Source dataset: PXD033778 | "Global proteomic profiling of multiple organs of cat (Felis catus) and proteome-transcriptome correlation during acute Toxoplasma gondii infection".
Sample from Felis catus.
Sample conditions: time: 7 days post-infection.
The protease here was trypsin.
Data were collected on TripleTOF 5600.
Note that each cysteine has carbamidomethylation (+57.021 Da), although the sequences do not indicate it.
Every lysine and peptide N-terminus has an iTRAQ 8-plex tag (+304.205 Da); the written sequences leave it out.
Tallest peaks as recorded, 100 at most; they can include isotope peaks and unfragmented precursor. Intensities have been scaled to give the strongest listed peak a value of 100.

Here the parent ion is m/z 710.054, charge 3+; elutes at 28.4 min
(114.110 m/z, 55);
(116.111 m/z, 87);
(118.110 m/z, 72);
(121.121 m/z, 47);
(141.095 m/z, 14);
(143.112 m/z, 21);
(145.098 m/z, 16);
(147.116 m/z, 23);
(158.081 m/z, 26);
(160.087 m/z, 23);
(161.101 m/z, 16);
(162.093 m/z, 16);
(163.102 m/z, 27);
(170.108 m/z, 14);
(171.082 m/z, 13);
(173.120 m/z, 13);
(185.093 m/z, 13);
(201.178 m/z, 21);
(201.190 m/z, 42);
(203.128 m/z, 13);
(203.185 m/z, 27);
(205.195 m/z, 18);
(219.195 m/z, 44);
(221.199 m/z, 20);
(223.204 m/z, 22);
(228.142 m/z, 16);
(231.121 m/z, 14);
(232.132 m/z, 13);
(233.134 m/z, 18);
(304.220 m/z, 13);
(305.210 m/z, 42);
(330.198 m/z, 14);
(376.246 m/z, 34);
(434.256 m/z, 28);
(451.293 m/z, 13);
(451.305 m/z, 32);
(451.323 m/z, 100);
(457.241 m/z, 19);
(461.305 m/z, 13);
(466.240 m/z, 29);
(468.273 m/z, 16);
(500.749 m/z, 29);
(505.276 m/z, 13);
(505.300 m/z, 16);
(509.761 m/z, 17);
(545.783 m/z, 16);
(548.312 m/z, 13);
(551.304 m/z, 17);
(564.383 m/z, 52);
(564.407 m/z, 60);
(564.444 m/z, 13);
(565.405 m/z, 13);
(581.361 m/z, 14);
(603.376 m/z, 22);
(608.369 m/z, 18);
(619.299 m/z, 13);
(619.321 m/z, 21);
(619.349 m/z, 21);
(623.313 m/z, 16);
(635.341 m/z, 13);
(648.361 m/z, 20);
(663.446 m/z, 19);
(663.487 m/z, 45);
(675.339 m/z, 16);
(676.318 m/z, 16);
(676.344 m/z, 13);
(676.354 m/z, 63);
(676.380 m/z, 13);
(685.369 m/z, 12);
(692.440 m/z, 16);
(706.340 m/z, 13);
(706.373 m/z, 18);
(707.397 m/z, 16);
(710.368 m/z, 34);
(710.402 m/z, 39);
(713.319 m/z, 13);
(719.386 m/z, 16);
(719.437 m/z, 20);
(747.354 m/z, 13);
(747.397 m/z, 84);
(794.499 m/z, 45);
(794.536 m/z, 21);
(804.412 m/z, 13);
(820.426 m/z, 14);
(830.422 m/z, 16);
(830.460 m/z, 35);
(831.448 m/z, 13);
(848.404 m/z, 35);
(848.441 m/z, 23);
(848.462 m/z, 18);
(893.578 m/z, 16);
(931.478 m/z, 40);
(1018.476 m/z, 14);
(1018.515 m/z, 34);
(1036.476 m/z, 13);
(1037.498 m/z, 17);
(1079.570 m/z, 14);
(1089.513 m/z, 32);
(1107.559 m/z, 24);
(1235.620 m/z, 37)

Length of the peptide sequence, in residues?
16 residues long.

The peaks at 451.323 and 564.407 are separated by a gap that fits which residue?
The step is 113.084; leucine or isoleucine (L/I) has residue mass 113.084 and matches it.

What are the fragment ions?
[(451.32, "y1 +K"), (564.41, "y2 +I"), (794.50, "y4 +MV"), (893.58, "y5 +V"), (376.25, "b1 +A"), (505.30, "b2 +E"), (676.35, "b5 +GGG"), (747.40, "b6 +A"), (848.44, "b7 +T"), (1107.56, "b10 +TSA"), (1235.62, "b11 +Q"), (581.36, "y8-H2O^2+"), (830.42, "b7-H2O"), (931.48, "b8-H2O"), (1018.52, "b9-H2O"), (648.36, "a5"), (1079.57, "a10"), (305.21, "intact tag"), (114.11, "reporter ion"), (116.11, "reporter ion"), (118.11, "reporter ion"), (121.12, "reporter ion"), (565.41, "y2 M+1")]

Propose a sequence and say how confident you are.
AEGGGATTSAQVMVIK, fairly high

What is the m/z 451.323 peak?
m/z 451.323 is due to y1, that is, the last residue (K), charge 1+.